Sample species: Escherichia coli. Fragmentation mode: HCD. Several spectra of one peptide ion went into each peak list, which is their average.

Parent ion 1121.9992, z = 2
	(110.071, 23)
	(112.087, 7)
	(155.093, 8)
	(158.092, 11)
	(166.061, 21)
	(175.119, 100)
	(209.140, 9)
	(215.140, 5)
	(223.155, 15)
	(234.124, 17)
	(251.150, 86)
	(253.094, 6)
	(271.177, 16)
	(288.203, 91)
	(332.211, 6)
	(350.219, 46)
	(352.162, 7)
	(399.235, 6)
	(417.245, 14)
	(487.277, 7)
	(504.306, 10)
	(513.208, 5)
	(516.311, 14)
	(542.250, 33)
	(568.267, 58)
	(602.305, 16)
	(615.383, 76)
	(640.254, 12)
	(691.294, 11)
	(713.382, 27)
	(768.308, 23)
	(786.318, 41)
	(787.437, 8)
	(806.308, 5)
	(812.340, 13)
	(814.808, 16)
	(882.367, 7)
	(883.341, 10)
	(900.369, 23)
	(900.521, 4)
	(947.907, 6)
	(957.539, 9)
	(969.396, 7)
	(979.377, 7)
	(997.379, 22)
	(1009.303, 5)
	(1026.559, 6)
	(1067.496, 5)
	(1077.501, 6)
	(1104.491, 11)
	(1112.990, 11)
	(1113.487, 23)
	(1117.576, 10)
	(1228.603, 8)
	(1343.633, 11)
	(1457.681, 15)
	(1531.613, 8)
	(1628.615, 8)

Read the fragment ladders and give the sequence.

For precursor m/z 1121.9992 and charge 2+: neutral mass 2241.984 Da.

y ions in order from the C-terminus, measured from water plus a proton (19.018):
y1 175.119: +156.101 = R
y2 288.203: +113.084 = L/I
y3 417.245: +129.042 = E
y4 516.311: +99.066 = V
y5 615.383: +99.072 = V
y7 787.437: +172.054 = a gap, perhaps D + G
y8 900.521: +113.084 = L/I
y9 957.539: +57.018 = G
y? 1117.576: +160.037 = a gap, perhaps C + G
From the last y ion to the whole peptide (MH+): 1125.42 = a gap that this step does not resolve

The b ions, taken from the N-terminus, build up from a proton (1.007):
b2 251.150: +250.143 = a gap, perhaps H + L/I
b3 350.219: +99.069 = V
b4 487.277: +137.058 = H
b5 602.305: +115.028 = D
b? 883.341: +281.036 = a gap that this step does not resolve
b? 997.379: +114.038 = N
b? 1628.615: +631.236 = a gap that this step does not resolve

From b 997.379, y 1117.576 and the neutral mass: 129.04 = E

Combined: [250.143]VHD[281.036]NE[160.037]GL[172.054]VVELR. These steps give only the mass of each gap. L = Leu or Ile.

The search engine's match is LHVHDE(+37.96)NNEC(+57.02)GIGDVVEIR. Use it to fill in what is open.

250.143: LH, 250.143 by calculation
281.036: E(+37.96)N, 281.041 by calculation
160.037: C(+57.02), 160.031 by calculation
172.054: GD, 172.048 by calculation
The peptide's calculated mass is 2241.984 Da.

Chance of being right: 0.99
Annotation: 110.07 is imm(H), 112.09 is imm(R-NH3), 158.09 is y(1)-NH3, 175.12 is y(1), 223.16 is a(2), 251.15 is b(2), 253.09 is int HD, 271.18 is y(2)-NH3, 288.20 is y(2), 332.21 is b(3)-H2O, 350.22 is b(3), 352.16 is int VHD, 399.24 is y(3)-H2O, 417.25 is y(3), 487.28 is b(4), 516.31 is y(4), 602.31 is b(5), 615.38 is y(5), 713.38 is y(6)-NH3, 787.44 is y(7), 806.31 is b(14)-NH3++, 812.34 is y(14)-H2O++, 814.81 is b(14)++, 883.34 is b(7), 900.52 is y(8), 957.54 is y(9), 969.40 is b(17)-H2O++, 979.38 is b(8)-H2O, 997.38 is b(8), 1112.99 is parent-H2O++, 1113.49 is parent-NH3++, 1117.58 is y(10), 1228.60 is y(11)-H2O, 1343.63 is y(12)-NH3, 1457.68 is y(13)-NH3, 1628.62 is b(14)